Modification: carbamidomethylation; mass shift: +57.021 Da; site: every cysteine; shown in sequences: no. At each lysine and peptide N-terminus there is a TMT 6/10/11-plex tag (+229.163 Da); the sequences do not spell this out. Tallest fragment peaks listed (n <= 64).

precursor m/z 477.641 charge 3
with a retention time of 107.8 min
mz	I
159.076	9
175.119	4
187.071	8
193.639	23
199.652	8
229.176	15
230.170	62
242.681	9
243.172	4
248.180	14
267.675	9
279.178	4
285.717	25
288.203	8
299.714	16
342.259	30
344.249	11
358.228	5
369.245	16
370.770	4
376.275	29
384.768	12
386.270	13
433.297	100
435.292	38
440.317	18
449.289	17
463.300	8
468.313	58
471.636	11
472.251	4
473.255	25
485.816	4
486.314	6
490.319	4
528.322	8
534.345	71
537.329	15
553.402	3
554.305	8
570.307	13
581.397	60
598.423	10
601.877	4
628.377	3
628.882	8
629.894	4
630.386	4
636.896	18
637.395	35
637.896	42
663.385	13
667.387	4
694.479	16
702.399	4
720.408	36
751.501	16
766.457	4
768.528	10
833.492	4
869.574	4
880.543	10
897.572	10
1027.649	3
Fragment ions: 159.08 int. TG | 187.07 int. GE | 193.64 b1 2+ | 230.17 tag ion | 243.17 b2 2+ | 267.68 y3 2+ | 299.71 b3 2+ | 376.28 y1 | 384.77 b5 2+ | 386.27 b1 | 433.30 y2 | 449.29 b6 2+ | 468.31 b2-NH3 | 471.64 parent-H2O 3+ | 528.32 b8 2+ | 534.35 y3 | 581.40 b3-NH3 | 598.42 b3 | 663.39 y4 | 694.48 b4-NH3 | 702.40 y5-H2O | 720.41 y5 | 751.50 b5-NH3 | 768.53 b5 | 833.49 y6 | 869.57 a6 | 880.54 b6-NH3 | 897.57 b6
Leading candidate: RVLLGETGK, secure
PTMs: only the fixed ones; Chemical formula: C58[13C]8H117N15[15N]2O17; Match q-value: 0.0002; Species: Homo sapiens; Order not shown by the fragments: none

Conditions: This sample is of Homo sapiens origin. Recorded for this sample: material: lung tissue; clinical group: never-smoker lung adenocarcinoma without EGFR or ALK alteration; extract: tryptic peptides, high-pH reversed-phase fraction, global proteome; fraction: 21. enzyme=trypsin. Instrument: Q Exactive, HCD.